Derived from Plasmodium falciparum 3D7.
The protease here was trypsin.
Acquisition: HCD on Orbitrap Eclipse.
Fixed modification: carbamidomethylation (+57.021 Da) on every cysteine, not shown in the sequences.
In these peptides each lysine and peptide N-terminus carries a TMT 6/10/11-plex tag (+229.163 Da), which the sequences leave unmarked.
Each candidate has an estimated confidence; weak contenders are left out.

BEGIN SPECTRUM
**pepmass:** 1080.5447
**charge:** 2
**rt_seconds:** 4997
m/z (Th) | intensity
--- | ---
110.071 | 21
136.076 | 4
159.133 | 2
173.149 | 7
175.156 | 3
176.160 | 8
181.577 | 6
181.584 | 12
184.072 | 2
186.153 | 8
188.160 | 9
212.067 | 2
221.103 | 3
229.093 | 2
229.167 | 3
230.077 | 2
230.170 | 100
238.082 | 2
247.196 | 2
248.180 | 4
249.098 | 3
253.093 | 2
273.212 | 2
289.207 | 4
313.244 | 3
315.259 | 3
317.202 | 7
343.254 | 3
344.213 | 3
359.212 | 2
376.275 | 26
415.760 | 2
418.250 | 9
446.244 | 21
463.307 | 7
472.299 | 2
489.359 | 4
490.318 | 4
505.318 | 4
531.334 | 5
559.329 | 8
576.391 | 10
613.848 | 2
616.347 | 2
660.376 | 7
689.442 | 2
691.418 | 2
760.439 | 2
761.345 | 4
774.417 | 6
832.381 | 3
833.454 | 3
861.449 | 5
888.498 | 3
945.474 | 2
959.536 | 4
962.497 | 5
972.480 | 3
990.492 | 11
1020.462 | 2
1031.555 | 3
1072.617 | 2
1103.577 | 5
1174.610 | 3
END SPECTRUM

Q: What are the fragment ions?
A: 376.275: y1 +K, 463.307: y2 +S, 576.391: y3 +L, 691.418: y4 +D, 317.202: b1 +S, 446.244: b2 +E, 559.329: b3 +L, 660.376: b4 +T, 774.417: b5 +N, 861.449: b6 +S, 990.492: b7 +E, 1103.577: b8 +L, 1174.610: b9 +A, 760.439: y5-H3PO4, 888.498: y6-H3PO4, 959.536: y7-H3PO4, 1072.617: y8-H3PO4, 972.480: b7-H2O, 289.207: a1, 418.250: a2, 531.334: a3, 833.454: a6, 962.497: a7, 1031.555: precursor-H3PO4^2, 230.170: whole tag

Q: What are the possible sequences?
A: SELTNSELAQS[Phospho]DLSK (confidence 99%)